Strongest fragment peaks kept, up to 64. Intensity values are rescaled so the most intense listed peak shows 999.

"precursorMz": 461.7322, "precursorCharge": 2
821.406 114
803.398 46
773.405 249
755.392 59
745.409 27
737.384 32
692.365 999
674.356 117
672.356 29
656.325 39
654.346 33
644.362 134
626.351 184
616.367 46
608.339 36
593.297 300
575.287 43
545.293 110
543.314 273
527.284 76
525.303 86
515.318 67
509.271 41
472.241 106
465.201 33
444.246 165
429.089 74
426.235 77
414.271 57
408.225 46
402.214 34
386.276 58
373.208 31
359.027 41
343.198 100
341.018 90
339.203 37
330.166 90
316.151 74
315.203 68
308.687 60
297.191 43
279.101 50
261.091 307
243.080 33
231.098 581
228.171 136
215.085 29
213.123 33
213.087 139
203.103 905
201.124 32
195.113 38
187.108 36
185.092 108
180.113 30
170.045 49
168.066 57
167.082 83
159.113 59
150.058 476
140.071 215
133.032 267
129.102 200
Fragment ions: 150.058 is y1, 279.101 is y2, 465.201 is y4, 593.297 is y5, 692.365 is y6, 821.406 is y7, 231.098 is b2, 330.166 is b3, 545.293 is b5, 644.362 is b6, 773.405 is b7, 261.091 is y2-18, 575.287 is y5-18, 674.356 is y6-18, 803.398 is y7-18, 213.087 is b2-18, 527.284 is b5-18, 626.351 is b6-18, 755.392 is b7-18, 203.103 is a2, 616.367 is a6, 745.409 is a7, 159.113 is internal SV-28, 187.108 is internal SV, 228.171 is internal VK, 297.191 is internal VKS-18, 315.203 is internal VKS, 316.151 is internal SVE, 414.271 is internal VKSV, 444.246 is internal EVKS
Peptide call: TEVKSVEM (99%)
Mods: none
Elemental formula: C38H67N9O15S
Matched intensity: 69%
Bonds covered: 7 of 7
Observed mass: 921.450 Da
Residues the ladder does not order: none

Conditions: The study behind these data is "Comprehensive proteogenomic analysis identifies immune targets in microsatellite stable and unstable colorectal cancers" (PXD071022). The sample derives from Homo sapiens. Sample conditions: material: primary tumor tissue (colon); clinical group: colorectal adenocarcinoma; extract: HLA class I peptides (W6/32 immunoprecipitation). Was there a digestion step? No, the peptides were measured without protease treatment. Recorded on Orbitrap Ascend.